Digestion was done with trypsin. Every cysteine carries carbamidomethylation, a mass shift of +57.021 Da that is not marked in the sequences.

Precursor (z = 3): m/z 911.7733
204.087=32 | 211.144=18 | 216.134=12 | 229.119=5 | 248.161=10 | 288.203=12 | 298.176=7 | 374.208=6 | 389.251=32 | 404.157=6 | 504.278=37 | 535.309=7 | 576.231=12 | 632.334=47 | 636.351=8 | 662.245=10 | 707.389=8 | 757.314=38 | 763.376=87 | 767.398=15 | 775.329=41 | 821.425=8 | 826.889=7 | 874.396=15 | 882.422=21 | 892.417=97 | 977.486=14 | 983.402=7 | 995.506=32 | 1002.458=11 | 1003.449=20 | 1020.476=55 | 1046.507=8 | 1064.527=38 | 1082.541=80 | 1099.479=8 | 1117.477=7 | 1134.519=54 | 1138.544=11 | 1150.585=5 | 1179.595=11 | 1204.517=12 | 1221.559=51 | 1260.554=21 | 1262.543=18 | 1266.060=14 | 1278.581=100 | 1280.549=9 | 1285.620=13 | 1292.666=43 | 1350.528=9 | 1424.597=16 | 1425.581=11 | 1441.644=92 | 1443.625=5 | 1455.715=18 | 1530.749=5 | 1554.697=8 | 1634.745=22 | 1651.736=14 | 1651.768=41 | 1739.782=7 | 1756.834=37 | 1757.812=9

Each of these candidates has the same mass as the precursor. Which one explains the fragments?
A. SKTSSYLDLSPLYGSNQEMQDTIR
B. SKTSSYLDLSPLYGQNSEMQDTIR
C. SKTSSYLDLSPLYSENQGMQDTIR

Answer: A
Tally of matched b and y ions: 21 for A, 19 for B and 17 for C.

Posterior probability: 99%
Peak assignments: y2 at 288.203, y3 at 389.251, y4 at 504.278, y5 at 632.334, y6 at 763.376, y7 at 892.417, y8 at 1020.476, y9 at 1134.519, y10 at 1221.559, y11 at 1278.581, y12 at 1441.644, y13 at 1554.697, y14 at 1651.768, b2 at 216.134, b7 at 767.398, b8 at 882.422, b9 at 995.506, b10 at 1082.541, b11 at 1179.595, b12 at 1292.666, b13 at 1455.715, y7-H2O at 874.396, y8-H2O at 1002.458, y8-NH3 at 1003.449, y9-NH3 at 1117.477, y10-NH3 at 1204.517, y11-H2O at 1260.554, y12-NH3 at 1424.597, y14-NH3 at 1634.745, b9-H2O at 977.486, b10-H2O at 1064.527, PL internal at 211.144, LD internal at 229.119, LSP internal at 298.176, PLY internal at 374.208